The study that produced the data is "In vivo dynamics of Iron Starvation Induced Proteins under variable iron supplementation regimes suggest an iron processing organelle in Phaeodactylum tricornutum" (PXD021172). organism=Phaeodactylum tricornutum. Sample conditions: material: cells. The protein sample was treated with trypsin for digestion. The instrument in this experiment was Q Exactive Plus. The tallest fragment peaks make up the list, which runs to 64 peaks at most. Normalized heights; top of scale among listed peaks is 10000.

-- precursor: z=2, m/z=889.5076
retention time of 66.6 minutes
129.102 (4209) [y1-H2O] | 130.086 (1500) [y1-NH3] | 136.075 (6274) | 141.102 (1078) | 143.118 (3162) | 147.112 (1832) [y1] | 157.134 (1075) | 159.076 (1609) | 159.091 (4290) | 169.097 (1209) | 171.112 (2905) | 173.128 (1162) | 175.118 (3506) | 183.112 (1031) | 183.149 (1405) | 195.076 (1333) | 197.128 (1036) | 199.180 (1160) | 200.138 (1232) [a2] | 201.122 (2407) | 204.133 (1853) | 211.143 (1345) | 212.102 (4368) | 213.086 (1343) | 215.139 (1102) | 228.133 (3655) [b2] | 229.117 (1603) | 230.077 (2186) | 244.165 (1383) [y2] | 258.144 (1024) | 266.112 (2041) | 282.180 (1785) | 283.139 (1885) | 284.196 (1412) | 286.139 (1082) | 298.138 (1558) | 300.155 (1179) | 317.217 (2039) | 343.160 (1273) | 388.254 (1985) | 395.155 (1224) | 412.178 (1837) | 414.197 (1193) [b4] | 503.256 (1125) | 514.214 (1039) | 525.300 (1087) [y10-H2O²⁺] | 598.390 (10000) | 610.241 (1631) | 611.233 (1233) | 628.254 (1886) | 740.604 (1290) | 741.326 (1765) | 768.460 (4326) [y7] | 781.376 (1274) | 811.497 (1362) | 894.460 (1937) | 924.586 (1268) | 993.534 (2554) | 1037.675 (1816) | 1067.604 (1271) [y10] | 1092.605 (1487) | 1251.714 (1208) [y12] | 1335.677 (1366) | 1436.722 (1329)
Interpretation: VQEGIALALDPSINLPK - probable, 90%
Organism: Phaeodactylum tricornutum
Measured neutral mass: 1777.001 Da